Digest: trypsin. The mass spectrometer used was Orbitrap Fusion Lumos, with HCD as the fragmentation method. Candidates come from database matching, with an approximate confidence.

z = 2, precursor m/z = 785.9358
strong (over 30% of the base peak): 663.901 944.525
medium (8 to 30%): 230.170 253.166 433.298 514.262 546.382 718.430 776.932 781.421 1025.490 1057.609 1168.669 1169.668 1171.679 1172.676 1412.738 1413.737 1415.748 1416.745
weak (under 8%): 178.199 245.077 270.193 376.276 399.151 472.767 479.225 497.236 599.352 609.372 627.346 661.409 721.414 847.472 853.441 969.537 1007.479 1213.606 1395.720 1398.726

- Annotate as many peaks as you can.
  376.28 [y(1) +K[TMT6plex]] | 433.30 [y(2) +G] | 546.38 [y(3) +L] | 661.41 [y(4) +D] | 718.43 [y(5) +G] | 847.47 [y(6) +E] | 944.53 [y(7) +P] | 472.77 [y(7)^2] | 1057.61 [y(8) +L] | 663.90 [y(10)^2 +LR] | 721.41 [y(11)^2 +D] | 245.08 [b(2) +ED] | 514.26 [b(4) +LR] | 627.35 [b(5) +L] | 853.44 [b(7) +PE] | 1025.49 [b(9) +GD] | 497.24 [b(4)-NH3] | 1007.48 [b(9)-H2O] | 599.35 [a(5)] | 776.93 [precursor-H2O^2] | 270.19 [LR internal] | 399.15 [PEGD internal] | 230.17 [tag ion]

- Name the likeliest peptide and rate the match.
  EDLRLPEGDLGK[TMT6plex]
Estimated probability: 99%

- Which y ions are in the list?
  y1, y2, y3, y4, y5, y6, y7, y8, y10 and y11.

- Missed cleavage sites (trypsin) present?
  1, on the C-terminal side of R4.

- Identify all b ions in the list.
  b2, b4, b5, b7 and b9.

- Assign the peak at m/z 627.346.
  m/z 627.346 is due to b(5), that is, the first 5 residues (EDLRL), charge 1+.